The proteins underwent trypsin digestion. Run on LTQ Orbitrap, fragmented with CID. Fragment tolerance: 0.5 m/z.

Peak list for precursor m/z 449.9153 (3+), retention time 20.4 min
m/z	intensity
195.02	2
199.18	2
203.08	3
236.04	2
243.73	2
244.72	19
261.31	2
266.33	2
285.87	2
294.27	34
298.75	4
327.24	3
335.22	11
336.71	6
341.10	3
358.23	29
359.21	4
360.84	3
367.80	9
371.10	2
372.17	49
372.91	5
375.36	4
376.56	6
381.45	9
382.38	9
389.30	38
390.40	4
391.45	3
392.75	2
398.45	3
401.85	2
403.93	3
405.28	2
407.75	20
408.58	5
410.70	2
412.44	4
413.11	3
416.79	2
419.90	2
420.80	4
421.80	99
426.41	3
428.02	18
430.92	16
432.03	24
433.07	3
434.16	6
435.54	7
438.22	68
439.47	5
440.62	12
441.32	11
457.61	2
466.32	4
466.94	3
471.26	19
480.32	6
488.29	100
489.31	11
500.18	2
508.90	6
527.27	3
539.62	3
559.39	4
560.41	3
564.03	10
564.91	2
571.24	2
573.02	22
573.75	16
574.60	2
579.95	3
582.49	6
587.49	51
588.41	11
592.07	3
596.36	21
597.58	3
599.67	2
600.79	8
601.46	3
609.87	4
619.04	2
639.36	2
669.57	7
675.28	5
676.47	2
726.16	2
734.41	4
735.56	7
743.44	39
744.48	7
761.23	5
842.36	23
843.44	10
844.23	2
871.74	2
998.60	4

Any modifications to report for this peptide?
No.

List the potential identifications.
{"EVKQEFVVQNK": "very high, 99%"}

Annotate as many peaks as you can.
244.72: y4++; 261.31: y2; 294.27: y5++; 367.80: y6++; 372.17: b6-H2O++ or y3-NH3; 381.45: b6++; 389.30: y3; 390.40: y3 isotope; 421.80: b7-H2O++; 430.92: b7++; 471.26: y4-NH3 or b8-H2O++; 488.29: y4; 489.31: y4 isotope; 587.49: y5; 588.41: y5 isotope; 596.36: b5-H2O; 734.41: y6; 743.44: b6-H2O; 744.48: b6-H2O isotope

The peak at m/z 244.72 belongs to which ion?
m/z: 244.72 | Ion: y4++ | Description: the last 4 residues (VQNK), charge 2+

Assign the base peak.
m/z 488.29 is y4: the last 4 residues (VQNK), charge 1+.

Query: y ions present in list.
y2, y3, y4, y5 and y6.